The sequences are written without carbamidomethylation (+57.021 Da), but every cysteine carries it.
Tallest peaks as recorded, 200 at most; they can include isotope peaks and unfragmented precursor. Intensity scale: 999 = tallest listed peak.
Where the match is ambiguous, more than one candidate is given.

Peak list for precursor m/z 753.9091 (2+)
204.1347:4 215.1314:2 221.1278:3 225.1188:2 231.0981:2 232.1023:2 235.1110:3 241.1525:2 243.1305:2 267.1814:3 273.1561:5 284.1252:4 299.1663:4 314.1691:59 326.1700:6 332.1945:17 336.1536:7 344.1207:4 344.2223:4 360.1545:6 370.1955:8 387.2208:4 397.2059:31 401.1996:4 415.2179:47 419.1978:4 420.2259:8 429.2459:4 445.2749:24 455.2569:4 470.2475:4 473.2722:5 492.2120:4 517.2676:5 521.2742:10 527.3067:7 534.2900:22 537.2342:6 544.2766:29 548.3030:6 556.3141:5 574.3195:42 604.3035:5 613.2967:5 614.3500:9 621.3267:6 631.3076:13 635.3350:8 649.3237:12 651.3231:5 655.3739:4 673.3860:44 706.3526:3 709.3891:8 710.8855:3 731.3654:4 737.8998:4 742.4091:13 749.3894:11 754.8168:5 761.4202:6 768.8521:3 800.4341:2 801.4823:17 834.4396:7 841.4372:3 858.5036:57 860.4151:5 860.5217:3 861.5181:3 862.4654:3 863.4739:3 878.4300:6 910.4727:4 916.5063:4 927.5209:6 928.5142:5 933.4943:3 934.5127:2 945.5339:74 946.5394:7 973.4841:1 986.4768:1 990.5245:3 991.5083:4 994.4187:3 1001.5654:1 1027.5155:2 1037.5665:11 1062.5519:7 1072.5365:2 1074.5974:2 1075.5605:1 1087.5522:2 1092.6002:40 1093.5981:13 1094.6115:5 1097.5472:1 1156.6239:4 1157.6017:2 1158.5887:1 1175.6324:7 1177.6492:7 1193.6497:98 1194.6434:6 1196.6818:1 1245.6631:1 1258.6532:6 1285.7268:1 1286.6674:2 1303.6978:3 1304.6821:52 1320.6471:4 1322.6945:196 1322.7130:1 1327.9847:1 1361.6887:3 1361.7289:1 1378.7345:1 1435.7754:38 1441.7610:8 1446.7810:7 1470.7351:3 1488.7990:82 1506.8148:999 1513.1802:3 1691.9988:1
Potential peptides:
1) AIETFSGKVELQGK: confident
PTMs: none
Monoisotopic mass: 1505.8090 Da
Bond coverage: 12 of 13
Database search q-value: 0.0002
Protein match: Insulin-like growth factor 2 mRNA-binding protein 1 (IGF2BP1, Q9NZI8)
Position in protein: 53-66
Protein's organism: Homo sapiens
Observed mass: 1505.804 Da
Explained peaks: 204.1347 -> y2+ | 231.0981 -> int(ET) | 273.1561 -> int(SGK) | 314.1691 -> b3+ | 332.1945 -> y3+ | 336.1536 -> int(TFS) | 387.2208 -> a4+ | 397.2059 -> b4-H2O+ | 415.2179 -> b4+ | 420.2259 -> int(FSGK) | 445.2749 -> y4+ | 473.2722 -> y9++ | 544.2766 -> b5-H2O+ | 556.3141 -> y5-H2O+ | 574.3195 -> y5+ | 621.3267 -> a6+ | 631.3076 -> b6-H2O+ | 649.3237 -> b6+ | 655.3739 -> y6-H2O+ | 673.3860 -> y6+ | 709.3891 -> y13-H2O++ | 801.4823 -> y7+ | 834.4396 -> b8+ | 858.5036 -> y8+ | 927.5209 -> y9-H2O+ | 933.4943 -> b9+ | 945.5339 -> y9+ | 946.5394 -> y9+ 13C | 1062.5519 -> b10+ | 1074.5974 -> y10-H2O+ | 1092.6002 -> y10+ | 1093.5981 -> y10+ 13C | 1175.6324 -> b11+ | 1193.6497 -> y11+ | 1194.6434 -> y11+ 13C | 1286.6674 -> b12-NH3+ | 1303.6978 -> b12+ | 1304.6821 -> y12-H2O+ | 1322.6945 -> y12+ | 1435.7754 -> y13+ | 1506.8148 -> precursor+

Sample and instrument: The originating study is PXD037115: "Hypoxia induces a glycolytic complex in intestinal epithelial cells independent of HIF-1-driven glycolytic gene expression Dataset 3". Organism of origin: Homo sapiens. Experimental condition: strain: Caco-2; material: cells. The sample was digested using trypsin. The data come from Q Exactive. The peak lists were processed by MaxQuant, which moves fragments of known charge to their 1+ m/z.